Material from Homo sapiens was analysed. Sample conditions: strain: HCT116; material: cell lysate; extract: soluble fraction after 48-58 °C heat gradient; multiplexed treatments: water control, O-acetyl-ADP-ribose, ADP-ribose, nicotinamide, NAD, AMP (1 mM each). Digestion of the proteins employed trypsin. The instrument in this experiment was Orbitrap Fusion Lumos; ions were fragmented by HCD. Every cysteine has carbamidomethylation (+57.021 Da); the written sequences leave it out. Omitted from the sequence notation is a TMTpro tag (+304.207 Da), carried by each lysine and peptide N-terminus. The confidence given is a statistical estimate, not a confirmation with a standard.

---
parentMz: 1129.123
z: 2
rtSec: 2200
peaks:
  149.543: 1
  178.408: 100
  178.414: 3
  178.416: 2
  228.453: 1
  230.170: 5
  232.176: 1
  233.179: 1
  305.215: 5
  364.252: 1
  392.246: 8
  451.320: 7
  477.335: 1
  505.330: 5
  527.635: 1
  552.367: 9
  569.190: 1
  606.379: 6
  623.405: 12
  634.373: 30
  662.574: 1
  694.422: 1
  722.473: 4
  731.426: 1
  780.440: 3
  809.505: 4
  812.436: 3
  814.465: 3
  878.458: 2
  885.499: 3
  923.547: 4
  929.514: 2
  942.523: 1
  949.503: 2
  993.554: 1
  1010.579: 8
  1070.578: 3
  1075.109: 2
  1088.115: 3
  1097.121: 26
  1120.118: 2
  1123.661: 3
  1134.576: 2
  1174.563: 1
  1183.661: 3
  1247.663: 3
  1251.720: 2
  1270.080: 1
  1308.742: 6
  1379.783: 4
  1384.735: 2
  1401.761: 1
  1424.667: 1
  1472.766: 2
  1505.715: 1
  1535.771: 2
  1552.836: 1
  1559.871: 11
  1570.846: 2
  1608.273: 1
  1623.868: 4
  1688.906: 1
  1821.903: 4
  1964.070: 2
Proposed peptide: SLEPM(ox)AGQLSNSVATK (very strong)
Modified residues: oxidation on M5 | Calculated monoisotopic mass: 2256.2281 Da | Backbone bonds with an ion: 15 of 15 | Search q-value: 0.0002 | Precursor neutral mass: 2256.231 Da
Annotation: intact tag at 305.215; a1 at 364.252; b1 at 392.246; y1 at 451.320; a2 at 477.335; b2 at 505.330; y2 at 552.367; a3 at 606.379; y3 at 623.405; b3 at 634.373; y4 at 722.473; b4 at 731.426; y13-CH4SO^2+ at 780.440; y5 at 809.505; y13^2+ at 812.436; b5-CH4SO at 814.465; b5 at 878.458; b6-CH4SO at 885.499; y6 at 923.547; b7-CH4SO at 942.523; b6 at 949.503; y7-NH3 at 993.554; y7 at 1010.579; b8-CH4SO at 1070.578; precursor-CH4SO^2+ at 1097.121; precursor-H2O^2+ at 1120.118; y8 at 1123.661; b8 at 1134.576; b9-CH4SO at 1183.661; b9 at 1247.663; y9 at 1251.720; y10 at 1308.742; y11 at 1379.783; b11-CH4SO at 1384.735; b12 at 1535.771; y13-CH4SO at 1559.871; b13-CH4SO at 1570.846; y13 at 1623.868; y14-CH4SO at 1688.906